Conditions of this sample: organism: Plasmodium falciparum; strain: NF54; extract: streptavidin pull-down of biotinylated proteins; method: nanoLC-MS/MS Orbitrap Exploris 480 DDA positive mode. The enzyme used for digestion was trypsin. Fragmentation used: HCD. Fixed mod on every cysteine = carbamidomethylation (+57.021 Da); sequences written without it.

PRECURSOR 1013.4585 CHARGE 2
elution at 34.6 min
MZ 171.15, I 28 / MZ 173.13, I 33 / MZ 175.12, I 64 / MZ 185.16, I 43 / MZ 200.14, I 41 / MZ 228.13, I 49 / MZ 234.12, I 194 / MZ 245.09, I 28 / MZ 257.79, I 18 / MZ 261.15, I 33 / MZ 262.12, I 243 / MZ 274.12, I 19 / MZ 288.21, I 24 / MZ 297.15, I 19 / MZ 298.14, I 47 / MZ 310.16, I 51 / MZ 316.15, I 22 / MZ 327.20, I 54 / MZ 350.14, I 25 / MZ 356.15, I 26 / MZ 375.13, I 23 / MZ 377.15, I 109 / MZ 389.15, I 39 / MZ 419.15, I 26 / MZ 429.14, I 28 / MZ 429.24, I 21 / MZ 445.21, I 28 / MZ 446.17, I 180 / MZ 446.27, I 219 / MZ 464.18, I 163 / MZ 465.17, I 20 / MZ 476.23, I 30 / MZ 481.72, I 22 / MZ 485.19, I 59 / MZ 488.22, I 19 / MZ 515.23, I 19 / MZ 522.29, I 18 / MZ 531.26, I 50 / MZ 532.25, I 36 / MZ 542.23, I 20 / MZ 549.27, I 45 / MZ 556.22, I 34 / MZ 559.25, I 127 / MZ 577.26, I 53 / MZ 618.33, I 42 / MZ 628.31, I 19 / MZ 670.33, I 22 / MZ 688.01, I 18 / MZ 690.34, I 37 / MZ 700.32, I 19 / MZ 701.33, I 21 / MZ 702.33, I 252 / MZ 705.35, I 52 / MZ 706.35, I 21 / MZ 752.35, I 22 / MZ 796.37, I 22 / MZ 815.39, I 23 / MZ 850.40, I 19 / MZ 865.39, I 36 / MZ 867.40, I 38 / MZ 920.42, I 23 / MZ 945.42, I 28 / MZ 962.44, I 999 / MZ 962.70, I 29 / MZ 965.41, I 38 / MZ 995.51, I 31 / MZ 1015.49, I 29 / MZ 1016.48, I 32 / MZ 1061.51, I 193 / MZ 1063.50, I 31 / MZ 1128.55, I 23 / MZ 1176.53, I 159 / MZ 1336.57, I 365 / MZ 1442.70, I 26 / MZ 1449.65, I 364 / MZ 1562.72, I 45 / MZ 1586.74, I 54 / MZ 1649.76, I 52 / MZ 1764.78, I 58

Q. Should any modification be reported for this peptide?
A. No modification to report.

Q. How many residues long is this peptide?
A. 18 amino acid residues.

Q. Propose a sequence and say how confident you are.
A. NFDSILCDVPCSGDGTLR (0.99)

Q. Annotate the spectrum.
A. 175.12 y1+, 234.12 a2+, 245.09 b2-NH3+, 262.12 b2+, 274.12 int(LC), 288.21 y2+, 298.14 int(DSI-H2O), 316.15 int(DSI), 350.14 int(FDS), 375.13 int(CDV), 377.15 b3+, 389.15 int(LCD), 429.24 y4-NH3+, 446.17 b4-H2O+, 446.27 y4+, 464.18 b4+, 481.72 y9++, 488.22 int(LCDV), 531.26 y10++, 549.27 a5+, 559.25 b5-H2O+, 577.26 b5+, 618.33 y6+, 690.34 b6+, 705.35 y7+, 865.39 y8+, 945.42 y9-NH3+, 962.44 y9+, 965.41 b8+, 1061.51 y10+, 1176.53 y11+, 1336.57 y12+, 1449.65 y13+, 1562.72 y14+, 1649.76 y15+, 1764.78 y16+

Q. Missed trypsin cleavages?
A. Zero missed sites.

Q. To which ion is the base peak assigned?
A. The ion y9+ gives the peak at m/z 962.44; it corresponds to the last 9 residues (PCSGDGTLR), charge 1+.